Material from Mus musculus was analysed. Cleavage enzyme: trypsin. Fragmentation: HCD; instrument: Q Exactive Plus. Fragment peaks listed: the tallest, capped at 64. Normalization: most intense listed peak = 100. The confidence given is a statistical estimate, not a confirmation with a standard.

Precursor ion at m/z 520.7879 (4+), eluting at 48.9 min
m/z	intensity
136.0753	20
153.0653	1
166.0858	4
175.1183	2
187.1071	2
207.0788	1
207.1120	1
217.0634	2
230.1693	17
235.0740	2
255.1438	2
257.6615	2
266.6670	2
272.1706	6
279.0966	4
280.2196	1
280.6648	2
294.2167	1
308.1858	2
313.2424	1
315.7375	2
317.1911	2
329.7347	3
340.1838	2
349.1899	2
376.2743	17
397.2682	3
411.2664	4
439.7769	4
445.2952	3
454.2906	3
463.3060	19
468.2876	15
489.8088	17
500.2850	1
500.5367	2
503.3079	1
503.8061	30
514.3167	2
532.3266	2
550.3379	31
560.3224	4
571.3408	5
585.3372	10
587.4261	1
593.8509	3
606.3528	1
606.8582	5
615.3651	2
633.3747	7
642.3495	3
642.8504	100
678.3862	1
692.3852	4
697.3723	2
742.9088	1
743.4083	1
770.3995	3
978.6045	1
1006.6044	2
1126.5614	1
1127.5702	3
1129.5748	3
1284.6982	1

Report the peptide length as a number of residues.
Its length is 13 residues.

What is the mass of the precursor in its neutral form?
2079.122 Da, i.e. (m/z − 1.00728) × 4.

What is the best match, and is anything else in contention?
* [TMT6plex]-K[TMT6plex]AYGGAYDVM[Oxidation]SSK[TMT6plex] (0.99)

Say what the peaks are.
376.2743	y1
463.3060	y2
550.3379	y3
697.3723	y4
349.1899	y4²⁺
587.4261	b1
294.2167	b1²⁺
329.7347	b2²⁺
411.2664	b3²⁺
439.7769	b4²⁺
468.2876	b5²⁺
1006.6044	b6
503.8061	b6²⁺
585.3372	b7²⁺
1284.6982	b8
642.8504	b8²⁺
692.3852	b9²⁺
445.2952	y2-H2O
532.3266	y3-H2O
266.6670	y3-H2O²⁺
633.3747	y4-CH4SO
317.1911	y4-CH4SO²⁺
340.1838	y4-H2O²⁺
978.6045	a6
207.0788	int. M[Oxidation]S-CO
217.0634	int. M[Oxidation]S-H2O
235.0740	int. M[Oxidation]S
279.0966	int. YD
136.0753	immonium Y
230.1693	whole tag

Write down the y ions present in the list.
y1, y2, y3 and y4.

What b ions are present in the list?
b1, b2, b3, b4, b5, b6, b7, b8 and b9.

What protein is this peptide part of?
Propionyl-CoA carboxylase beta chain, mitochondrial (Pccb, Q99MN9), residues 435 to 447.